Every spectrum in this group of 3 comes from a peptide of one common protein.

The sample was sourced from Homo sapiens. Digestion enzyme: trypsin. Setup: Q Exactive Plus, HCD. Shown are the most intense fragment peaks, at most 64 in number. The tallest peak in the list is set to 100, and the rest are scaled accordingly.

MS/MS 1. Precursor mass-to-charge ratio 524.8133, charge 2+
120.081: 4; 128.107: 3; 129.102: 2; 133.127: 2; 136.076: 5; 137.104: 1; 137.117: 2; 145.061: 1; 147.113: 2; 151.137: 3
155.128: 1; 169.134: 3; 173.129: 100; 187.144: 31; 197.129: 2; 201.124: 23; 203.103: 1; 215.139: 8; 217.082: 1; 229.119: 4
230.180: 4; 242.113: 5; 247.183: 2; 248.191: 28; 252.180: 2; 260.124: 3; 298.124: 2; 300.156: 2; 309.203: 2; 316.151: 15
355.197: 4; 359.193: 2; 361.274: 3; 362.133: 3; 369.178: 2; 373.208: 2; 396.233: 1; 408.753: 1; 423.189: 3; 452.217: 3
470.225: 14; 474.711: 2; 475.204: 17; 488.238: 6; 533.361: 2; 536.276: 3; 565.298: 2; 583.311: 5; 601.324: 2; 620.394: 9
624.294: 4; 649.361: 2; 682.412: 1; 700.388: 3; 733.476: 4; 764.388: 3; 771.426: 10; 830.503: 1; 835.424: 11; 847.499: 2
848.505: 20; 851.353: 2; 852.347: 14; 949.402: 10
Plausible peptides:
- SIDISATIPK(+4.03) - near certain
Matched peaks: y_1 at 151.137, y_2 at 248.191, y_3 at 361.274, y_5 at 533.361, y_6 at 620.394, y_7 at 733.476, y_8 at 848.505, b_2 at 201.124, b_3 at 316.151, y_1-H2O at 133.127, y_2-H2O at 230.180, y_8-H2O at 830.503, a_2 at 173.129, internal TI-CO at 187.144, internal TI-H2O at 197.129, internal TI at 215.139, internal ID at 229.119, internal SAT-H2O at 242.113, internal SAT at 260.124, internal ISAT at 373.208

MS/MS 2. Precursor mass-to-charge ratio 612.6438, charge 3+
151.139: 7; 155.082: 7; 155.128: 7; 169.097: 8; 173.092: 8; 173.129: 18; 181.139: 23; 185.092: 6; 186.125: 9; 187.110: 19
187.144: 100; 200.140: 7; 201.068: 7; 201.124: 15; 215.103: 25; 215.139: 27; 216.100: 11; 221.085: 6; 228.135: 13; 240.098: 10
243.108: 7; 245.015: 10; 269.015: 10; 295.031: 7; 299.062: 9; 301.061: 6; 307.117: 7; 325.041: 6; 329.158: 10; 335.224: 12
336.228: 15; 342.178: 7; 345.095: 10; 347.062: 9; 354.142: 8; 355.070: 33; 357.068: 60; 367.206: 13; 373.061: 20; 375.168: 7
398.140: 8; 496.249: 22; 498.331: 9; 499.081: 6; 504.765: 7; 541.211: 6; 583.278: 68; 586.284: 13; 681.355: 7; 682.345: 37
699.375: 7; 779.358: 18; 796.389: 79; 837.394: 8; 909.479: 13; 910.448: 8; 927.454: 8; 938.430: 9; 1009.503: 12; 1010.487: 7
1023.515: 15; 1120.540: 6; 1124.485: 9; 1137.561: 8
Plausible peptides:
- TIEQNINNLNVSEADR(+6.02) - near certain
Matched peaks: y_1 at 181.139, y_3 at 367.206, y_4 at 496.249, y_5 at 583.278, y_6 at 682.345, y_7 at 796.389, y_8 at 909.479, y_9 at 1023.515, y_10 at 1137.561, b_2 at 215.139, b_5 at 586.284, b_6 at 699.375, b_8 at 927.454, y_7-NH3 at 779.358, y_10-NH3 at 1120.540, b_6-H2O at 681.355, a_2 at 187.144, internal NI-CO at 200.140, internal NI at 228.135, internal QN at 243.108, internal NIN at 342.178

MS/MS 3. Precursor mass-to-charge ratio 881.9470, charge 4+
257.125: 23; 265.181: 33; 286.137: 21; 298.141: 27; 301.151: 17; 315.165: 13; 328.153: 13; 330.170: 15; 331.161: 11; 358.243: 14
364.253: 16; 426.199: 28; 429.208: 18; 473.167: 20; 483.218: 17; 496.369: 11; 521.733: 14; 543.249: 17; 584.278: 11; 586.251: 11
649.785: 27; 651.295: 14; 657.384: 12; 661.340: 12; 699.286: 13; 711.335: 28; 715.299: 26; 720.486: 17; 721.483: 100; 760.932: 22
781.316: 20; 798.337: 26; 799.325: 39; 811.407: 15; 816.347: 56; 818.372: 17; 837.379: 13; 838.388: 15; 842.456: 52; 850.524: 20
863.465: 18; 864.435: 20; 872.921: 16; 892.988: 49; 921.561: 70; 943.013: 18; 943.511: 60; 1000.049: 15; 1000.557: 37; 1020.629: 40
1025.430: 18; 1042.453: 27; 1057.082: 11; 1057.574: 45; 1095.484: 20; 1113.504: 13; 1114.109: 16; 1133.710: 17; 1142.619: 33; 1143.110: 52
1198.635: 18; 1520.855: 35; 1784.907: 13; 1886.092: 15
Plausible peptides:
- TAQQNGDTPEAQGLDITTYGESNLVAEPQK(+4.03)VNK(+4.03) - near certain
Matched peaks: y_2 at 265.181, y_3 at 364.253, y_4 at 496.369, y_6 at 721.483, y_7 at 850.524, y_8 at 921.561, y_9 at 1020.629, y_10 at 1133.710, y_14 at 1520.855, y_14²⁺ at 760.932, y_15²⁺ at 842.456, y_16²⁺ at 892.988, y_17²⁺ at 943.511, y_18²⁺ at 1000.049, y_19²⁺ at 1057.574, y_20²⁺ at 1114.109, y_21²⁺ at 1142.619, b_3 at 301.151, b_4 at 429.208, b_5 at 543.249, b_7 at 715.299, b_8 at 816.347, b_10 at 1042.453, b_8-H2O at 798.337, b_8-NH3 at 799.325, b_10-NH3 at 1025.430, b_11-H2O at 1095.484, internal QQ at 257.125, internal GLD at 286.137, internal PEA at 298.141, internal SNL at 315.165, internal TPE at 328.153, internal PEAQ at 426.199, internal PEAQG at 483.218

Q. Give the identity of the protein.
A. Condensin complex subunit 2 (NCAPH, Q15003).

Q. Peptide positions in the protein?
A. SIDISATIPK (92-101), TIEQNINNLNVSEADR (222-237), TAQQNGDTPEAQGLDITTYGESNLVAEPQKVNK (598-630).

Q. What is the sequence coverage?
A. In residues: 59 of 741, or 8%.